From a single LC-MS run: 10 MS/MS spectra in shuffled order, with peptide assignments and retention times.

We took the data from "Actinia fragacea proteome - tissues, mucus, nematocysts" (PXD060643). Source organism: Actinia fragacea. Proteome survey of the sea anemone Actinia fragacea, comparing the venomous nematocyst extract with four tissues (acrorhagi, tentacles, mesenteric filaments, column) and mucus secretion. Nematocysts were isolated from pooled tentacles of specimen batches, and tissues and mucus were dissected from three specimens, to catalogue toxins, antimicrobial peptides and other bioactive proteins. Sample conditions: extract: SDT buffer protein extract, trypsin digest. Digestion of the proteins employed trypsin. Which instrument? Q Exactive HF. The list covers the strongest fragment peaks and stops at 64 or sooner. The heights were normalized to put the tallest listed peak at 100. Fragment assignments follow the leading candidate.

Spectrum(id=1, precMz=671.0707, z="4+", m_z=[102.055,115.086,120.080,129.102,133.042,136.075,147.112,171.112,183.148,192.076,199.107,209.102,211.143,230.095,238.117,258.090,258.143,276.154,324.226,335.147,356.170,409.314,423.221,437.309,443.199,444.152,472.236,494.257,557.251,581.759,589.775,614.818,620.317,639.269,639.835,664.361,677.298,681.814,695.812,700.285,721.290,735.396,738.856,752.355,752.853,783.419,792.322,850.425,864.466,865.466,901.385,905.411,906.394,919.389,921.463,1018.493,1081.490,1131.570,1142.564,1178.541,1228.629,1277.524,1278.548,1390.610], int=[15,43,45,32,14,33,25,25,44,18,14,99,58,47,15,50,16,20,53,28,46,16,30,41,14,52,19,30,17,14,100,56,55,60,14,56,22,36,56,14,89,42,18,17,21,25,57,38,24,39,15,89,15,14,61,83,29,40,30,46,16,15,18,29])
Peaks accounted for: 147.112 [y1 +K], 276.154 [y2 +E], 423.221 [y3 +F], 494.257 [y4 +A], 664.361 [y6 +GL], 735.396 [y7 +A], 850.425 [y8 +D], 921.463 [y9 +A], 1081.490 [y10 +C[Carbamidomethyl]], 1178.541 [y11 +P], 589.775 [y11 2+], 209.102 [b2 +AH], 356.170 [b3 +F], 443.199 [b4 +S], 721.290 [b6 +YD], 919.389 [b8 +PT], 581.759 [b10 2+ +KD], 1277.524 [b11 +D], 639.269 [b11 2+], 1390.610 [b12 +L], 695.812 [b12 2+], 752.355 [b13 2+ +I], 129.102 [y1-H2O], 258.143 [y2-H2O], 901.385 [b8-H2O], 171.112 [internal GL], 183.148 [internal IP-CO], 199.107 [internal PT], 211.143 [internal IP], 230.095 [internal PC[Carbamidomethyl]-CO], 258.090 [internal PC[Carbamidomethyl]], 324.226 [internal LIP], 444.152 [internal PC[Carbamidomethyl]AD], 472.236 [internal KDDL], 557.251 [internal PTKDD], 102.055 [immonium E], 120.080 [immonium F], 133.042 [immonium C(cam)], 136.075 [immonium Y], 752.853 [b13 2+ 13C]
Sequences that fit:
- AHFSYDPTKDDLIPC[Carbamidomethyl]ADAGLAFEK [very strong, 99%]
Recorded at 59.3 min

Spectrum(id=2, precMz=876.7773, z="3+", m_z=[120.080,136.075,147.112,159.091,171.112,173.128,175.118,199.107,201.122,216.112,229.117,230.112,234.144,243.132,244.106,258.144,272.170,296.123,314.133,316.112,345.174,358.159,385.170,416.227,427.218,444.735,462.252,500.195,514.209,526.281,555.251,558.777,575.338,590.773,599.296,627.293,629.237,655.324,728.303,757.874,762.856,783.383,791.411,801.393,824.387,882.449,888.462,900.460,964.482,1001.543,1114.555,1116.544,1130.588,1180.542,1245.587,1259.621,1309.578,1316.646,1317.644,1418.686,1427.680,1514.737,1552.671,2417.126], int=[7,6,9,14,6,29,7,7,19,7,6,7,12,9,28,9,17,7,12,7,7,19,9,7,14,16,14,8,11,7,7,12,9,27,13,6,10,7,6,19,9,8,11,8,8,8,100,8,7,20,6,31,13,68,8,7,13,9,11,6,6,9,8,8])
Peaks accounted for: 147.112 [y1 +K], 234.144 [y2 +S], 462.252 [y4 +VE], 575.338 [y5 +I], 791.411 [y7 +SE], 888.462 [y8 +P], 444.735 [y8 2+], 1001.543 [y9 +L], 1130.588 [y10 +E], 1259.621 [y11 +E], 1316.646 [y12 +G], 1514.737 [y14 +PT], 757.874 [y14 2+], 243.132 [b2 +IE], 358.159 [b3 +D], 599.296 [b5 +LQ], 801.393 [b7 +TT], 900.460 [b8 +V], 1114.555 [b10 +VD], 345.174 [y3-H2O], 783.383 [b7-H2O], 882.449 [b8-H2O], 296.123 [internal DPT-H2O], 314.133 [internal DPT], 316.112 [internal GEE], 385.170 [internal PTGE], 427.218 [internal ELPS], 514.209 [internal PTGEE], 526.281 [internal PSEIV], 627.293 [internal PTGEEL], 655.324 [internal PSEIVE], 1317.644 [y12 13C]
Sequences that fit:
- IEDLQTTVVDPTGEELPSEIVESK [very strong, 99%]
Recorded at 65.3 min

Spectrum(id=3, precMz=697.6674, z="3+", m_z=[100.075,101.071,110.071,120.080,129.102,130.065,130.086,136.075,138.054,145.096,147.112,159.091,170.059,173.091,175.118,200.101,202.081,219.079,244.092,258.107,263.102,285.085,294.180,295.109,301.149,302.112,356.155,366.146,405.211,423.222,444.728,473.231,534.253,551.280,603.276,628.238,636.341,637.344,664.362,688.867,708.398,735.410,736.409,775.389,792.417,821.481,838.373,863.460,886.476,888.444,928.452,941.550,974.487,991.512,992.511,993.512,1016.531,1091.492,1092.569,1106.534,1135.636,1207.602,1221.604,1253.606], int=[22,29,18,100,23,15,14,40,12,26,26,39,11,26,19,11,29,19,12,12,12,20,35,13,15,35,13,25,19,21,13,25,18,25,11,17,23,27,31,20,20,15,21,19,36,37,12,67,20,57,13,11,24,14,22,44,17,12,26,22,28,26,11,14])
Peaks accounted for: 147.112 [y1 +K], 294.180 [y2 +F], 423.222 [y3 +E], 551.280 [y4 +Q], 664.362 [y5 +I], 792.417 [y6 +Q], 863.460 [y7 +A], 991.512 [y8 +Q], 1106.534 [y9 +D], 1253.606 [y10 +F], 173.091 [b2 +AT], 473.231 [b5 +SNV], 838.373 [b8 +FAM[Oxidation]], 129.102 [y1-H2O], 130.086 [y1-NH3], 405.211 [y3-H2O], 534.253 [y4-NH3], 775.389 [y6-NH3], 974.487 [y8-NH3], 356.155 [b4-H2O], 603.276 [b6-NH3], 145.096 [a2], 301.149 [internal SNV], 366.146 [internal FAM[Oxidation]], 101.071 [immonium Q], 120.080 [immonium F]
Sequences that fit:
- ATSNVFAM[Oxidation]FDQAQIQEFK [very strong, 99%]
Recorded at 65.3 min

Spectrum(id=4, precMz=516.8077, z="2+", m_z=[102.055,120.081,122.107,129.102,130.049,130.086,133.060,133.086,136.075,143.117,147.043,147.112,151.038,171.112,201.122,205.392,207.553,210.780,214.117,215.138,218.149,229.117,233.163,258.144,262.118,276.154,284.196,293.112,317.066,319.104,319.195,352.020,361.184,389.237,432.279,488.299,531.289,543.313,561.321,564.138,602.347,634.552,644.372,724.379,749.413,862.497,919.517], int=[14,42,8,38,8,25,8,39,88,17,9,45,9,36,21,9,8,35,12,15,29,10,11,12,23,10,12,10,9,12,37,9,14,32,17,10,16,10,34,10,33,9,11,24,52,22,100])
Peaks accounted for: 147.112 [y1 +K], 276.154 [y2 +E], 389.237 [y3 +L], 602.347 [y5 +NV], 749.413 [y6 +F], 862.497 [y7 +L], 919.517 [y8 +G], 171.112 [b2 +IG], 284.196 [b3 +L], 644.372 [b6 +FNV], 129.102 [y1-H2O], 130.086 [y1-NH3], 258.144 [y2-H2O], 143.117 [a2], 214.117 [internal NV], 262.118 [internal FN], 361.184 [internal FNV], 102.055 [immonium E], 120.081 [immonium F]
Sequences that fit:
- IGLFNVLEK [very strong, 99%]
Recorded at 60.2 min

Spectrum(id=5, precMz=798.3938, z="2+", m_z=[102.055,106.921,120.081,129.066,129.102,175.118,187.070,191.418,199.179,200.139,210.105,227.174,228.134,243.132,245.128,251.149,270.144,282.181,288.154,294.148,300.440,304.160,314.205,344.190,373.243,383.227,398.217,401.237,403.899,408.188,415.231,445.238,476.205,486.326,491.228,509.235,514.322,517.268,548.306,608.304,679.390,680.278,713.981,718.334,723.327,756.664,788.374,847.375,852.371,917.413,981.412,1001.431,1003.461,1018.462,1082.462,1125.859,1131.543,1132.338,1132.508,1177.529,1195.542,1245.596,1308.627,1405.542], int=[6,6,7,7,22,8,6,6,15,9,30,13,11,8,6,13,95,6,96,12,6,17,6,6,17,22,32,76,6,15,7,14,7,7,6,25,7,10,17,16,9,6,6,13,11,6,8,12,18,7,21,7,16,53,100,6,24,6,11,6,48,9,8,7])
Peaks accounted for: 294.148 [y2 +M[Oxidation]K], 408.188 [y3 +N], 509.235 [y4 +T], 608.304 [y5 +V], 723.327 [y6 +D], 852.371 [y7 +E], 981.412 [y8 +E], 1082.462 [y9 +T], 1195.542 [y10 +I], 1308.627 [y11 +L], 288.154 [b3 +SSL], 401.237 [b4 +L], 514.322 [b5 +I], 129.102 [y1-H2O], 344.190 [y3-CH4SO], 445.238 [y4-CH4SO], 491.228 [y4-H2O], 788.374 [y7-CH4SO], 917.413 [y8-CH4SO], 1018.462 [y9-CH4SO], 1131.543 [y10-CH4SO], 1177.529 [y10-H2O], 270.144 [b3-H2O], 383.227 [b4-H2O], 373.243 [a4], 486.326 [a5], 199.179 [internal LL-CO], 227.174 [internal LL], 314.205 [internal SLL], 102.055 [immonium E]
Sequences that fit:
- SSLLITEEDVTNM[Oxidation]K [very strong, 99%]
Recorded at 45.0 min

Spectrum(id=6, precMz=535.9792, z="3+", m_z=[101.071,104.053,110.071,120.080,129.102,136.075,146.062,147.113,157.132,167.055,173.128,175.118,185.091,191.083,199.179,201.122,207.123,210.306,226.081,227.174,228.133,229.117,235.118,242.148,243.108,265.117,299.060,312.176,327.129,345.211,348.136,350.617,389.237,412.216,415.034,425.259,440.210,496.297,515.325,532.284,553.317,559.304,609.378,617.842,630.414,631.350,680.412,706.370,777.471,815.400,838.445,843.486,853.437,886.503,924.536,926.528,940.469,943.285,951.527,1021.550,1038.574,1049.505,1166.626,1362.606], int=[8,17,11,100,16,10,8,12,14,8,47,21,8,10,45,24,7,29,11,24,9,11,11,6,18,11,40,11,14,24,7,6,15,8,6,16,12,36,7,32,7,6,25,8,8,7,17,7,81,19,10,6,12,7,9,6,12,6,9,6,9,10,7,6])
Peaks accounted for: 175.118 [y1 +R], 312.176 [y2 +H], 425.259 [y3 +I], 496.297 [y4 +A], 609.378 [y5 +I], 680.412 [y6 +A], 777.471 [y7 +P], 389.237 [y7 2+], 924.536 [y8 +F], 1038.574 [y9 +N], 1166.626 [y10 +Q], 227.174 [b2 +LL], 1021.550 [y9-NH3], 199.179 [a2], 243.108 [internal NQ], 101.071 [immonium Q], 110.071 [immonium H], 120.080 [immonium F]
Sequences that fit:
- LLVNQNFPAIAIHR [very strong, 99%]
Recorded at 52.0 min

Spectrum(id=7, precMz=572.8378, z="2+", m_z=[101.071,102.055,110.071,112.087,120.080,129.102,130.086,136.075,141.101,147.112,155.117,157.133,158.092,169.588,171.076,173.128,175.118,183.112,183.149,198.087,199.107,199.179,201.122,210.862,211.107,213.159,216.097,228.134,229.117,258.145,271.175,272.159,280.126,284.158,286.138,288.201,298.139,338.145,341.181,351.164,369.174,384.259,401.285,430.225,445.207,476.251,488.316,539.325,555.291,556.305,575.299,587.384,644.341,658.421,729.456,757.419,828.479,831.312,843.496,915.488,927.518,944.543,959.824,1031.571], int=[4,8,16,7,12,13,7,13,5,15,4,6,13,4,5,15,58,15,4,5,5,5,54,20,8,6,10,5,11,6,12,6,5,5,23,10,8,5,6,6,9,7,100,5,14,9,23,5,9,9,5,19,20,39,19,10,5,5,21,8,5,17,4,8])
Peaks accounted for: 175.118 [y1 +R], 288.201 [y2 +L], 488.316 [y4 +TV], 587.384 [y5 +V], 658.421 [y6 +A], 729.456 [y7 +A], 843.496 [y8 +N], 944.543 [y9 +T], 1031.571 [y10 +S], 201.122 [b2 +LS], 158.092 [y1-NH3], 271.175 [y2-NH3], 927.518 [y9-NH3], 183.112 [b2-H2O], 284.158 [b3-H2O], 173.128 [a2], 198.087 [internal TN-H2O], 213.159 [internal VL], 216.097 [internal TN], 272.159 [internal AVT], 112.087 [immonium R-NH3]
Sequences that fit:
- LSTNAAVTVLR [very strong, 99%]
Recorded at 36.5 min

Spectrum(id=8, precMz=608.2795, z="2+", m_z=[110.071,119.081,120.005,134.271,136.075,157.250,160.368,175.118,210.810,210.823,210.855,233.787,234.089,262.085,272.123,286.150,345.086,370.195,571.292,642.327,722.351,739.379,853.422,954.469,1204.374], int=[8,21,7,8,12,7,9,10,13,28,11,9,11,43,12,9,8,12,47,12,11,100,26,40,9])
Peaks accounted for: 175.118 [y1 +R], 571.292 [y6], 286.150 [y6 2+], 642.327 [y7 +A], 739.379 [y8 +P], 370.195 [y8 2+], 853.422 [y9 +N], 954.469 [y10 +T], 262.085 [b2 +TC[Carbamidomethyl]], 722.351 [y8-NH3], 234.089 [a2]
Sequences that fit:
- TC[Carbamidomethyl]TNPAPANGGR [very strong, 99%]
Recorded at 9.0 min

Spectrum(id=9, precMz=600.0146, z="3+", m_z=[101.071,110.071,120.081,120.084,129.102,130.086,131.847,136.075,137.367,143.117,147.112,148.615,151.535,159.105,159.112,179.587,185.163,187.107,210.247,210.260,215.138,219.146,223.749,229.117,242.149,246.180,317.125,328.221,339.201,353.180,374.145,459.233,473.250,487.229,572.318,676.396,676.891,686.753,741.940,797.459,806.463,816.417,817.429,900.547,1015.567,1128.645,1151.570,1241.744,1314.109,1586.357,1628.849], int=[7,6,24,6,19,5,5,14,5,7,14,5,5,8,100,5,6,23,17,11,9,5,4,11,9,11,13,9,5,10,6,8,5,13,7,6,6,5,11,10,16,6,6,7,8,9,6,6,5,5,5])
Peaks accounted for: 147.112 [y1 +K], 246.180 [y2 +V], 900.547 [y8], 1015.567 [y9 +D], 1128.645 [y10 +L], 1241.744 [y11 +L], 741.940 [y13 2+ +LQ], 806.463 [y14 2+ +E], 187.107 [b2 +SV], 129.102 [y1-H2O], 130.086 [y1-NH3], 676.396 [y12-H2O 2+], 676.891 [y12-NH3 2+], 797.459 [y14-H2O 2+], 159.112 [a2], 229.117 [internal VE], 242.149 [internal LQ], 101.071 [immonium Q]
Sequences that fit:
- SVELQLLDKEGNLIVK [very strong, 99%]
Recorded at 56.2 min

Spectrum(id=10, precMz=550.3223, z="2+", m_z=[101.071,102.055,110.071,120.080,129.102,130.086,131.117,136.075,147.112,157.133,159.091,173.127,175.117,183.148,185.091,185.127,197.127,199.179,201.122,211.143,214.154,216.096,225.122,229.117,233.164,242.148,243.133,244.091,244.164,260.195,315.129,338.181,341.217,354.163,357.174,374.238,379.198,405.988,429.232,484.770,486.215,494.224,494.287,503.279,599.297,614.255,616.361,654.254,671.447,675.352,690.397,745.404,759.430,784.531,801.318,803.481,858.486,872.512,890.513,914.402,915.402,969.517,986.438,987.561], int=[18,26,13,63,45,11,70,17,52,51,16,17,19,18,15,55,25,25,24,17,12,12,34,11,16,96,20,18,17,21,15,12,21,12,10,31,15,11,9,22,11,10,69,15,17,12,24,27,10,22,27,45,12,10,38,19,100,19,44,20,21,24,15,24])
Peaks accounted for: 147.112 [y1 +K], 260.195 [y2 +L], 374.238 [y3 +N], 503.279 [y4 +E], 616.361 [y5 +I], 745.404 [y6 +E], 858.486 [y7 +L], 242.148 [b2 +LQ], 129.102 [y1-H2O], 130.086 [y1-NH3], 969.517 [y8-NH3], 484.770 [y8-H2O 2+], 225.122 [b2-NH3], 214.154 [a2], 357.174 [internal IEN], 486.215 [internal EIEN], 101.071 [immonium Q], 102.055 [immonium E]
Sequences that fit:
- LQLEIENLK [very strong, 99%]
Recorded at 48.2 min